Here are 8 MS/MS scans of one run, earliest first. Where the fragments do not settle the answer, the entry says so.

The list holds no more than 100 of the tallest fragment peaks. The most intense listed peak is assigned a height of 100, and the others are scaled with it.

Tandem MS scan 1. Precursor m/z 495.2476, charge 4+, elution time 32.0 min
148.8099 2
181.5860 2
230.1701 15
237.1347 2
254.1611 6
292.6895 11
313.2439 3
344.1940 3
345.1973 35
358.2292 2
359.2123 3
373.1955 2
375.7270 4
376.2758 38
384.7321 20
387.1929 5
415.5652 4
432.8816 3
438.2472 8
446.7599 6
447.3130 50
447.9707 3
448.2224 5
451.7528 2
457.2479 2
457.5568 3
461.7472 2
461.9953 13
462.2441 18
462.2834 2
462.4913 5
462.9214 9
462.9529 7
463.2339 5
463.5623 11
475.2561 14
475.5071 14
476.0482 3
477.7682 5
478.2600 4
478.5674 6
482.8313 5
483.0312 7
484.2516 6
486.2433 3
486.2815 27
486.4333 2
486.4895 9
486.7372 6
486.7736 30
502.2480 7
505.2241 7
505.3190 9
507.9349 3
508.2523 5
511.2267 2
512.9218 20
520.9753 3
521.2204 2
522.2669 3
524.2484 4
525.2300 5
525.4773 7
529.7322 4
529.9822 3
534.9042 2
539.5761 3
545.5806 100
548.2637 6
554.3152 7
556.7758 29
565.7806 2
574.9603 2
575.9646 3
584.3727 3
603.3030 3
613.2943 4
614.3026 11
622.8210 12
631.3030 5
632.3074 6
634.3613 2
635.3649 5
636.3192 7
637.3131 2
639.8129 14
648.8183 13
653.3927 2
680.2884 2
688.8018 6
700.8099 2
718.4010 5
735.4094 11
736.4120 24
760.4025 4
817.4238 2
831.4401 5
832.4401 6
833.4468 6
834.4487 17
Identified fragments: 376.2758 y1 +K[TMT6plex]; 447.3130 y2 +A; 584.3727 y3 +H; 292.6895 y3 2+; 384.7321 y5 2+ +PS; 603.3030 y8 2+ +NRS[Phospho]; 448.2224 y9 3+ +H; 486.2433 y10 3+ +N; 359.2123 b1 +[TMT6plex]-E; 636.3192 b3 +YN; 387.1929 b4 2+ +H; 511.2267 b10 3+; 534.9042 b11 3+ +A; 653.3927 y4-H2O; 375.7270 y5-H2O 2+; 554.3152 y8-H3PO4 2+; 556.7758 b7-H3PO4 2+; 648.8183 b9-H3PO4 2+; 688.8018 b9-H2O 2+; 230.1701 intact tag
Match: [TMT6plex]-EYNHNRS[Phospho]PSHAK[TMT6plex], high, 85%; alternatively [TMT6plex]-EYNHNRSPS[Phospho]HAK[TMT6plex], very low, 15%
The site of the modification is ambiguous.
Calculated monoisotopic mass: 1976.9624 Da; Precursor mass error: -0.5 ppm; Measured neutral mass: 1976.961 Da

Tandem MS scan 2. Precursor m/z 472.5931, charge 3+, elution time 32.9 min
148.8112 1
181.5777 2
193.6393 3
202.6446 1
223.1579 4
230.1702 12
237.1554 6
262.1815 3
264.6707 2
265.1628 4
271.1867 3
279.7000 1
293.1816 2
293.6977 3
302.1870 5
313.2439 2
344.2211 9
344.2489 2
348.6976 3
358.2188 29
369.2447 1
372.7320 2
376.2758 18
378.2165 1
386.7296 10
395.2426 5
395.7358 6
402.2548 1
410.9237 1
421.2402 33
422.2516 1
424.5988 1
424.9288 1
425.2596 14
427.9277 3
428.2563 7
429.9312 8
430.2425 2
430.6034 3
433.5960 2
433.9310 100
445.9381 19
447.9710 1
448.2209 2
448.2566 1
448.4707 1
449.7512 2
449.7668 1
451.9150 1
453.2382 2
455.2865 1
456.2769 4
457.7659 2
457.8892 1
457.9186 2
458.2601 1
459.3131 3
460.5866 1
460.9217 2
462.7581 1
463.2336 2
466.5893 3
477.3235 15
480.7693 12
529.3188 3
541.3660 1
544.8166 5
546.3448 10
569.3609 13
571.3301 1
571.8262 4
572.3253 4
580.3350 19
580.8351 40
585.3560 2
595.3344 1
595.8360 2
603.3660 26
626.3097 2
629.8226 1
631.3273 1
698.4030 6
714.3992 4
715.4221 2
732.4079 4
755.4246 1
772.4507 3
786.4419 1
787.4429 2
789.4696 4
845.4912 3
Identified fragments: 376.2758 y1 +K[TMT6plex]; 477.3235 y2 +T; 193.6393 b1 2+ +[TMT6plex]-R; 237.1554 b2 2+ +S; 293.6977 b3 2+ +I; 358.2188 b4 2+ +E; 772.4507 b5 +G; 386.7296 b5 2+; 459.3131 y2-H2O; 546.3448 y3-H3PO4; 626.3097 y3-H2O; 603.3660 y4-H3PO4; 302.1870 y4-H3PO4 2+; 732.4079 y5-H3PO4; 845.4912 y6-H3PO4; 463.2336 y6-H2O 2+; 456.2769 b2-NH3; 569.3609 b3-NH3; 698.4030 b4-NH3; 755.4246 b5-NH3; 378.2165 b5-NH3 2+; 421.2402 b6-H3PO4 2+; 466.5893 prec-H2O 3+; 230.1702 intact tag
Match: [TMT6plex]-RSIEGS[Phospho]TK[TMT6plex], very high, 99%
Calculated monoisotopic mass: 1414.7587 Da; Precursor mass error: -0.9 ppm; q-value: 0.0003; Measured neutral mass: 1414.757 Da

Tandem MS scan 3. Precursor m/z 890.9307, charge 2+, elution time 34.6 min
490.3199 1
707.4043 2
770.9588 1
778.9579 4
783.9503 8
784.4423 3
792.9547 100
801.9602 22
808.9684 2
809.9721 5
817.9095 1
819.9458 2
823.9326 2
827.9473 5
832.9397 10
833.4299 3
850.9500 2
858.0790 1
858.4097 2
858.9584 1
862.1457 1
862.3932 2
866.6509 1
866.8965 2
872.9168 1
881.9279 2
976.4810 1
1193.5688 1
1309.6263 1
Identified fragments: 490.3199 y2 +NK[TMT6plex]; 707.4043 b4; 976.4810 y6-H3PO4; 1193.5688 b8-H3PO4; 881.9279 prec-H2O 2+
Match: [TMT6plex]-YGTRS[Phospho]HS[Phospho]INK[TMT6plex], low, 60%; alternatively none of these, low, 40%
Measured neutral mass: 1779.847 Da

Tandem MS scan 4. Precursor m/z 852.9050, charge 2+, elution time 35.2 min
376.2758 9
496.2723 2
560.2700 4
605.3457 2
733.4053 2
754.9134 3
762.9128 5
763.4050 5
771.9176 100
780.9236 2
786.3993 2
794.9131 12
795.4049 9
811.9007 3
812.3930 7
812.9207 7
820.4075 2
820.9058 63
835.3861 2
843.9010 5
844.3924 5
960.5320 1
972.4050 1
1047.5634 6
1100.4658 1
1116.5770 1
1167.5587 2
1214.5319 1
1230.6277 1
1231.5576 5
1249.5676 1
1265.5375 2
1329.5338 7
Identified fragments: 376.2758 y1 +K[TMT6plex]; 605.3457 y3 +ND; 733.4053 y4 +Q; 960.5320 y6 +NL; 1047.5634 y7 +S; 972.4050 b6; 1100.4658 b7 +Q; 1329.5338 b9 +ND; 1116.5770 y8-H3PO4; 1230.6277 y9-H3PO4; 560.2700 b3-H3PO4; 1231.5576 b9-H3PO4; 1265.5375 b9-CH4SO; 820.9058 prec-CH4SO 2+; 843.9010 prec-H2O 2+; 844.3924 prec-NH3 2+
Match: [TMT6plex]-M[Oxidation]NS[Phospho]SNLQNDK[TMT6plex], high, 95%
Calculated monoisotopic mass: 1703.7955 Da; Precursor mass error: -0.1 ppm; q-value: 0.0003; Measured neutral mass: 1703.795 Da

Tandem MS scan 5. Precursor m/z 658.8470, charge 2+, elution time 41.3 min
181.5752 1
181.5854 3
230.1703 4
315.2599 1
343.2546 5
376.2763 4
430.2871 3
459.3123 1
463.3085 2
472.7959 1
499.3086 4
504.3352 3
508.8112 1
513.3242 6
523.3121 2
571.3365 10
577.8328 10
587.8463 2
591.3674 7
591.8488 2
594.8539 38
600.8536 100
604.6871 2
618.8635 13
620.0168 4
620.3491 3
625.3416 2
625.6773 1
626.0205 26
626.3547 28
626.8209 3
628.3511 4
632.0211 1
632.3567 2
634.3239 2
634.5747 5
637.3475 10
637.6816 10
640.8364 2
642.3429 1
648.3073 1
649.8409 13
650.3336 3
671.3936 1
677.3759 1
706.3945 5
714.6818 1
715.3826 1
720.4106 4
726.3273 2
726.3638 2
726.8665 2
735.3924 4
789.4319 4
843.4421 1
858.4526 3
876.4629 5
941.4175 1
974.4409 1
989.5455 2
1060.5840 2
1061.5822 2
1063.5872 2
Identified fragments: 376.2763 y1 +K[TMT6plex]; 463.3085 y2 +S; 591.3674 y3 +Q; 706.3945 y4 +D; 974.4409 y6 +ST[Phospho]; 343.2546 b1 +[TMT6plex]-L; 430.2871 b2 +S; 726.3273 b4 +T[Phospho]D; 941.4175 b6 +QS; 789.4319 y5-H3PO4; 876.4629 y6-H3PO4; 513.3242 b3-H3PO4; 628.3511 b4-H3PO4; 843.4421 b6-H3PO4; 315.2599 a1; 649.8409 prec-H2O 2+; 650.3336 prec-NH3 2+; 230.1703 intact tag
Match: [TMT6plex]-LST[Phospho]DQSK[TMT6plex], very high, 98%
Calculated monoisotopic mass: 1315.6790 Da; Precursor mass error: +0.3 ppm; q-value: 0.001; Measured neutral mass: 1315.679 Da

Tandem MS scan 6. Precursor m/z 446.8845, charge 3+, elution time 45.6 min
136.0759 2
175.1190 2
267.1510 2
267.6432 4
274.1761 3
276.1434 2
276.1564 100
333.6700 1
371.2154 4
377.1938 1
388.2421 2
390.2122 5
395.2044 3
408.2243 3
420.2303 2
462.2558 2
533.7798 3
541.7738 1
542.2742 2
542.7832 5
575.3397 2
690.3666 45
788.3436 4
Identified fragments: 175.1190 y1 +R; 388.2421 y3 +GR; 276.1564 y4 2+ +Y; 333.6700 y5 2+ +D; 390.2122 y6 2+ +I; 788.3436 b4; 371.2154 y3-NH3; 267.6432 y4-NH3 2+; 462.2558 b2-H3PO4; 575.3397 b3-H3PO4; 690.3666 b4-H3PO4; 533.7798 b7-H3PO4 2+; 377.1938 int. YGR; 136.0759 immonium Y
Match: [TMT6plex]-YS[Phospho]IDYGRR, very high, 99%
Calculated monoisotopic mass: 1337.6332 Da; Precursor mass error: -1.1 ppm; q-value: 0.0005; Measured neutral mass: 1337.632 Da

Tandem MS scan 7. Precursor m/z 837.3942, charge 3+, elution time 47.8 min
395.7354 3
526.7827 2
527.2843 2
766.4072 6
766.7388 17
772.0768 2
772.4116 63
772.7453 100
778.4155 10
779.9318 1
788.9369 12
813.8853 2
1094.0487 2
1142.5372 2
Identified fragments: 395.7354 y4 2+; 526.7827 y6 2+ +FD; 527.2843 y6 2+ M+1
Match: [TMT6plex]-HK[TMT6plex]GNNS[Phospho]S[Phospho]DFDEREK[TMT6plex], low, 60%; alternatively none of these, low, 40%
Measured neutral mass: 2509.161 Da

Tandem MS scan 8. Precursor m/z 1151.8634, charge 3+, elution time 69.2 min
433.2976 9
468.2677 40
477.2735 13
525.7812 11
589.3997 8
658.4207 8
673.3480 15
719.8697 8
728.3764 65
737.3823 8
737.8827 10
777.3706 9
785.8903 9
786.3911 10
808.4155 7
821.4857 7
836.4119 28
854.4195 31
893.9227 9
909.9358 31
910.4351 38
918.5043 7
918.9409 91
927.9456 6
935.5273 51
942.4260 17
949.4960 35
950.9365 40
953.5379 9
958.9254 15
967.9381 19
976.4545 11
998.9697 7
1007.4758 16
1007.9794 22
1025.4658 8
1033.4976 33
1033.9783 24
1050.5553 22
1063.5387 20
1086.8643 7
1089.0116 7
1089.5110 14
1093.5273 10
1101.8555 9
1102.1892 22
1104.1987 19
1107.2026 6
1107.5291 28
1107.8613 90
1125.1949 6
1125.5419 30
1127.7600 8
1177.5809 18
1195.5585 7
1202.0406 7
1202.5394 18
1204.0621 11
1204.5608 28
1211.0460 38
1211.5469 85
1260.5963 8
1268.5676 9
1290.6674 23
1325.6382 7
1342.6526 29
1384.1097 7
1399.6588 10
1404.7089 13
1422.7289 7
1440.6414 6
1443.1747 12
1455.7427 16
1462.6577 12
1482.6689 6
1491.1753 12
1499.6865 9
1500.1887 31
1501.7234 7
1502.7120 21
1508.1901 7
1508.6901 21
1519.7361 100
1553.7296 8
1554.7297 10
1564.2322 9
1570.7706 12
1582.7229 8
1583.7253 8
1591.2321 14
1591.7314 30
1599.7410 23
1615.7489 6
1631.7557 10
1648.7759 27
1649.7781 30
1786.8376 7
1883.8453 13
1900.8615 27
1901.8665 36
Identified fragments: 433.2976 y2 +GK[TMT6plex]; 589.3997 y3 +R; 1033.4976 y6 +NYS[Phospho]; 1440.6414 y9 +YED; 1553.7296 y10 +I; 777.3706 y10 2+; 967.9381 y13 2+ +EHD; 673.3480 b4; 836.4119 b5 +Y; 949.4960 b6 +I; 1063.5387 b7 +N; 1177.5809 b8 +N; 1290.6674 b9 +I; 1404.7089 b10 +N; 1519.7361 b11 +D; 1648.7759 b12 +E; 1900.8615 b14 +HD; 950.9365 b14 2+; 1007.4758 b15 2+ +I; 1089.0116 b16 2+ +Y; 1211.0460 b18 2+ +ED; 658.4207 y4-H3PO4; 821.4857 y5-H3PO4; 935.5273 y6-H3PO4; 468.2677 y6-H3PO4 2+; 1050.5553 y7-H3PO4; 525.7812 y7-H3PO4 2+; 1342.6526 y9-H3PO4; 1455.7427 y10-H3PO4; 728.3764 y10-H3PO4 2+; 1570.7706 y11-H3PO4; 785.8903 y11-H3PO4 2+; 854.4195 y12-H3PO4 2+; 918.9409 y13-H3PO4 2+; 958.9254 y13-H2O 2+; 976.4545 y14-H3PO4 2+; 1204.0621 y18-H3PO4 2+; 1260.5963 y19-H3PO4 2+; 1482.6689 y22-H2O 2+; 1499.6865 y23-H3PO4 2+; 1501.7234 b11-H2O; 1502.7120 b11-NH3; 1631.7557 b12-NH3; 1883.8453 b14-NH3; 942.4260 b14-NH3 2+; 998.9697 b15-NH3 2+; 1202.0406 b18-H2O 2+; 1202.5394 b18-NH3 2+; 1384.1097 b21-H3PO4 2+; 808.4155 a5; 786.3911 y11-H3PO4 2+ M+1; 1007.9794 b15 2+ M+1; 1089.5110 b16 2+ M+1; 1204.5608 y18-H3PO4 2+ M+1; 1211.5469 b18 2+ M+1; 1554.7297 y10 M+1; 1649.7781 b12 M+1; 1901.8665 b14 M+1
Match: [TMT6plex]-QNSNYINNINDEHDIYEDNYS[Phospho]RGK[TMT6plex], very high, 99%
Calculated monoisotopic mass: 3452.5676 Da; Precursor mass error: +0.2 ppm; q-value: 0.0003; Measured neutral mass: 3452.568 Da

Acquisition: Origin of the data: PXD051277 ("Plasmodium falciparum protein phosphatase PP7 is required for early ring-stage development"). The sample originates from Plasmodium falciparum 3D7. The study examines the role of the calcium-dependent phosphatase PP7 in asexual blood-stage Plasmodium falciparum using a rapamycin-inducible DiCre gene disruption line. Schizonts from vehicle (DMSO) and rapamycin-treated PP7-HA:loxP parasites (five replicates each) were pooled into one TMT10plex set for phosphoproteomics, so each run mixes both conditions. Enzyme used for proteolysis: trypsin. Spectra from Orbitrap Eclipse, fragmentation method CID.